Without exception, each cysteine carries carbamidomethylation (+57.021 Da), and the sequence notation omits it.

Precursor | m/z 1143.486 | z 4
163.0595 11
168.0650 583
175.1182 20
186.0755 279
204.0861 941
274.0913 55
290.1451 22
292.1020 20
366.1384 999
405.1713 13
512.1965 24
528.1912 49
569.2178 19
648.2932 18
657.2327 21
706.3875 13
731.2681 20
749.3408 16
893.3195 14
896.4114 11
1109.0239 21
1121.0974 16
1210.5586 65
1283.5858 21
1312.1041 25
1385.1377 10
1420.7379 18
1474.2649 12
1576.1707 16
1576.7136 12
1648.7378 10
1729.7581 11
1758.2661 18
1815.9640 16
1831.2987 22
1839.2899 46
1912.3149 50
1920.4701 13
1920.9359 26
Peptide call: SLGSGGSVSQLFSNFTGSVDDR with an N-glycan of about 2353 Da, composition not settled, taking the precursor as the M+1 isotope peak
Confidence: probable
Alternatives: n/a
Observed mass: 4569.915 Da
Fragment annotation: ox HexNAc-2H2O 168.0650, y1 175.1182, ox HexNAc-H2O 186.0755, ox HexNAc 204.0861, y2 290.1451, ox HexHexNAc 366.1384, y3 405.1713, ox Hex2HexNAc 528.1912, y6 648.2932, y7 749.3408, y8 896.4114, Y0++ 1109.0239, Y1++ 1210.5586, Y2++ 1312.1041

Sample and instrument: The proteins had been digested by trypsin. Fragmentation mode: HCD.